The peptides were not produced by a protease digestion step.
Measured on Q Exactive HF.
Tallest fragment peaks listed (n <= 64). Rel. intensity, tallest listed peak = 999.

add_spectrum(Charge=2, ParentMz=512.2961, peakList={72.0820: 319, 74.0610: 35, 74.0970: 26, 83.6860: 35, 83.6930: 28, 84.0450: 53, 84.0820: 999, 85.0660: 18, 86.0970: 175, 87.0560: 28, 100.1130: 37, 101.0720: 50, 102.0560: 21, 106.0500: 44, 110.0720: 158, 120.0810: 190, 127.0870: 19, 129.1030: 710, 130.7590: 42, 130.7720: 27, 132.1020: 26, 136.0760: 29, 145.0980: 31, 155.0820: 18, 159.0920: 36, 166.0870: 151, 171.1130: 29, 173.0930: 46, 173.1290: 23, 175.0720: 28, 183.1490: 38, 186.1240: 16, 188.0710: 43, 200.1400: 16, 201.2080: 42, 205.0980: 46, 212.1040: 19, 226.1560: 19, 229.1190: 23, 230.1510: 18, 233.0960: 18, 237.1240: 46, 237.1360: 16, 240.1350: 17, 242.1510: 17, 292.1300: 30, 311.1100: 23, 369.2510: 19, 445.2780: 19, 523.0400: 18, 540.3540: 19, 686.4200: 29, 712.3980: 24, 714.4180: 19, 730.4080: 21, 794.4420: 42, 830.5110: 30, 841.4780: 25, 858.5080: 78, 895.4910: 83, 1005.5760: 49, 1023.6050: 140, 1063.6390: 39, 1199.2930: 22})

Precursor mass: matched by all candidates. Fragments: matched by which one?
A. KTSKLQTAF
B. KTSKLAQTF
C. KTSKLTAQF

Answer: A, KTSKLQTAF. Matches (b and y ions) = 8 for A, 6 for B and 6 for C.

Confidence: confident
Fragment assignments:
74.0610 T immonium
84.0450 Q-NH3 immonium
84.0820 K-NH3 immonium
86.0970 L/I immonium
101.0720 Q immonium
120.0810 F immonium
166.0870 y1+
230.1510 b2+
237.1240 y2+
445.2780 b4+
540.3540 b5-H2O+
686.4200 b6+
794.4420 y7+
830.5110 a8+
841.4780 b8-NH3+
858.5080 b8+
895.4910 y8+